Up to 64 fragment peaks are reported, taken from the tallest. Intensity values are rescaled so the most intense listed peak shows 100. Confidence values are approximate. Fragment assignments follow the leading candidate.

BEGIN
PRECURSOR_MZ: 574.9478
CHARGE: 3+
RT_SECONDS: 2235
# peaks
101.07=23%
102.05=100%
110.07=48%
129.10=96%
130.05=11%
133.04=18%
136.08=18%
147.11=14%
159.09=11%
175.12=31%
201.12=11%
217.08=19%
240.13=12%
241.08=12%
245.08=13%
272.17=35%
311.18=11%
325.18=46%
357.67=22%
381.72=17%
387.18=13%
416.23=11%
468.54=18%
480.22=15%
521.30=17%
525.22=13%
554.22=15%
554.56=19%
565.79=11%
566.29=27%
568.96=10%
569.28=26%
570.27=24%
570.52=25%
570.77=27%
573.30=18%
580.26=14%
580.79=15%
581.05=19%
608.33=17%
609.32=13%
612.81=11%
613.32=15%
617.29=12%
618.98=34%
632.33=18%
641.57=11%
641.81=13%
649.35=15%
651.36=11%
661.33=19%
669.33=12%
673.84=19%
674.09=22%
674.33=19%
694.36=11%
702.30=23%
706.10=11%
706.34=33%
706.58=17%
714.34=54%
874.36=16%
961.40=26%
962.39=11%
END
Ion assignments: y1 +R (175.12); y4 +MSS (480.22); y5 +H (617.29); y6 +P (714.34); y6 2+ (357.67); y7 +C(cam) (874.36); y8 +S (961.40); b5 (521.30); b6 +Q (649.35); b6 2+ (325.18); b7 2+ +I (381.72); b6-NH3 (632.33); b8-H2O 2+ (416.23); prec-NH3 3+ (569.28); imm Q (101.07); imm H (110.07); imm C(cam) (133.04)
Call: GRGHLQISC(cam)PHMSSR [very high]
Chemical formula: C69H115N27O21S2
Monoisotopic mass: 1721.8202 Da
Error: +0.8 ppm
Bond coverage: 8 of 14
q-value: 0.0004
Observed mass: 1721.822 Da
Order not fixed by the main ion series: G1-L5, M12-S14

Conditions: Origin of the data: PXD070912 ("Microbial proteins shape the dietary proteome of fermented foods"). Protease for the digest: trypsin. The spectra come from Orbitrap Exploris 480, and fragmentation was by HCD.